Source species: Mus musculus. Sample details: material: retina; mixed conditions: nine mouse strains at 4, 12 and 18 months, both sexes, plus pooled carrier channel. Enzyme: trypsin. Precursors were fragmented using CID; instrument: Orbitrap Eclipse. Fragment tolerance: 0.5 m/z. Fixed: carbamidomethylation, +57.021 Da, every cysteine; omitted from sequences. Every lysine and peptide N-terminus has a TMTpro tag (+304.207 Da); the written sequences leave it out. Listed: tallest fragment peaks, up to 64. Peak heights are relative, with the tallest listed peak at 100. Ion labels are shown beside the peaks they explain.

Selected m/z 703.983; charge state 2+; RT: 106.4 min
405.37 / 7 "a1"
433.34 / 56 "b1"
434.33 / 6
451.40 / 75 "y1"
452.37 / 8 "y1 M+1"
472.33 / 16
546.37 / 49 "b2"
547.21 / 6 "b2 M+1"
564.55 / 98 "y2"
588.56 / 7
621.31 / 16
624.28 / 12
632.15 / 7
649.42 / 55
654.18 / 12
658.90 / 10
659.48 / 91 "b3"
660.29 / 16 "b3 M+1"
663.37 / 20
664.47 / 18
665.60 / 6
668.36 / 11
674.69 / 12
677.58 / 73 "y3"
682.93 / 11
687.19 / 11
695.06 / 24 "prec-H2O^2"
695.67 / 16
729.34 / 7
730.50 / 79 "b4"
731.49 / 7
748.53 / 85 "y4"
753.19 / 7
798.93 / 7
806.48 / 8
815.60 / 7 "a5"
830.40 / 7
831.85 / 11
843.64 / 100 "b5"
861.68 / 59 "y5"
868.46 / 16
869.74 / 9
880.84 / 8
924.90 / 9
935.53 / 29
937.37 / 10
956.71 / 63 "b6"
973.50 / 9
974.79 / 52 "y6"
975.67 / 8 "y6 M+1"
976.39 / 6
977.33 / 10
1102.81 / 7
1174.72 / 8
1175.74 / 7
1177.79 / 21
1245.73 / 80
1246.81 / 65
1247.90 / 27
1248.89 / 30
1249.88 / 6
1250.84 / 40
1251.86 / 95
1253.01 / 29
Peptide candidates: {"QLLAILK": 0.95}
Elemental formula: C54[13C]14H121N11[15N]4O15
Monoisotopic mass: 1405.9518 Da
Share of listed intensity explained: 54%
Bond coverage: 6 of 6
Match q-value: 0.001
Precursor neutral mass: 1405.951 Da
Stretches of unproven order: none